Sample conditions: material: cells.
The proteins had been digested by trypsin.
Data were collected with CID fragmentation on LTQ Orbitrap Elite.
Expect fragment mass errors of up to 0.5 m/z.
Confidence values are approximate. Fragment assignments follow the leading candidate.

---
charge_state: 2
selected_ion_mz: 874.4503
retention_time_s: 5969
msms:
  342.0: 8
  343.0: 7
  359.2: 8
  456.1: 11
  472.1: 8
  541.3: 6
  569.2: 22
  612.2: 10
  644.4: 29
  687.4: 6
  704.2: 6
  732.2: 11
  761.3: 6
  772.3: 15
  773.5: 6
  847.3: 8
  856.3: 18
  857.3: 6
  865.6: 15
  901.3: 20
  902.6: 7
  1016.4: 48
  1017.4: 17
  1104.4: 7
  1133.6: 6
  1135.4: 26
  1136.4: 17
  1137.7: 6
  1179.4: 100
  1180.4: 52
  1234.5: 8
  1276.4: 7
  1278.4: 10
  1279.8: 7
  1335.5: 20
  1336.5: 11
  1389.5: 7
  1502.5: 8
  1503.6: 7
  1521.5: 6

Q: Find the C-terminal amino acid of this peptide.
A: R, that is, arginine.

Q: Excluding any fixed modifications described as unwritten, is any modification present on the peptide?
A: The answer is no.

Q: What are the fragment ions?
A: y3 +IAR at 359.2, y4 +L at 472.1, y6 +GD at 644.4, y7 +Q at 772.3, y8 +E at 901.3, y9 +D at 1016.4, y10 +Y at 1179.4, y11 +V at 1278.4, y12 +G at 1335.5, y14 +DA at 1521.5, y14 2+ at 761.3, b3 +ILD at 342.0, b6 +AGV at 569.2, b7 +Y at 732.2, b8 +D at 847.3, b10 +EQ at 1104.4, b12 +GD at 1276.4, b14 +LI at 1502.5, a6 at 541.3, precursor-H2O 2+ at 865.6, y7 isotope at 773.5, y9 isotope at 1017.4, y10 isotope at 1180.4, y12 isotope at 1336.5

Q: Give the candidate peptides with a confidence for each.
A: ILDAGVYDEQGDLIAR, probability 99%

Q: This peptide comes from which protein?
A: Protein Smp (smp, P60777), residues 87 to 102.

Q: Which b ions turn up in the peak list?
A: b3, b6, b7, b8, b10, b12 and b14.

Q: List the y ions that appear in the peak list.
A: y3, y4, y6, y7, y8, y9, y10, y11, y12 and y14.